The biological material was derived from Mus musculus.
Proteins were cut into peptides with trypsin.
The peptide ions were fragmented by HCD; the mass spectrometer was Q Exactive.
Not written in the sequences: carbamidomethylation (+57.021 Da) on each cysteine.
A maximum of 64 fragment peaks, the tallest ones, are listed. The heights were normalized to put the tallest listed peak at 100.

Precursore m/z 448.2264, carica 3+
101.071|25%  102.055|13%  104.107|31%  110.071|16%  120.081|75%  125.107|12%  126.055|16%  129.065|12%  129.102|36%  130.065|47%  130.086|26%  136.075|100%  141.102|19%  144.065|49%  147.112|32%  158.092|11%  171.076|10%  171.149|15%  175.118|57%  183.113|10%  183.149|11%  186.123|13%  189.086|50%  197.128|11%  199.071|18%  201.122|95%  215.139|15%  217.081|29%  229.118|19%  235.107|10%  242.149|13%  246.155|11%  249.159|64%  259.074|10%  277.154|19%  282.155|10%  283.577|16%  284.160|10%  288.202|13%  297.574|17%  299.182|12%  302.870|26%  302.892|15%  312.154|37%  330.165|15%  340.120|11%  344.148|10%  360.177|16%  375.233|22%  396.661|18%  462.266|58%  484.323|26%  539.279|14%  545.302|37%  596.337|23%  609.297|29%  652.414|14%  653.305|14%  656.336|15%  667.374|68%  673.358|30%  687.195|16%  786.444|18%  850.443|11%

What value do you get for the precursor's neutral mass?
1341.657 Da, which is the difference m/z − 1.00728 multiplied by 3.

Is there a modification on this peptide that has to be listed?
Yes, modified as follows: deamidation on N1 and oxidation on M7.

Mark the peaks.
101.071 [immonium Q]; 136.075 [immonium Y]; 158.092 [y1-NH3]; 175.118 [y1]; 189.086 [a2]; 199.071 [b2-H2O]; 217.081 [b2]; 288.202 [y2]; 312.154 [b3-H2O]; 330.165 [b3]; 360.177 [y6-H2O 2+]; 375.233 [y3]; 462.266 [y4]; 545.302 [y5-CH4SO]; 609.297 [y5]; 673.358 [y6-CH4SO]; 786.444 [y7-CH4SO]; 850.443 [y7]

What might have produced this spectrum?
N(+0.98)TLYLQM(+15.99)SSLR (very strong, 98%)

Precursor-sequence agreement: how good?
A theoretical m/z of 448.2272 puts the error at -1.8 ppm.

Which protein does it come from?
Ig heavy chain V region 5-76 (P18529), residues 96 to 106 (shared; other genes: 14).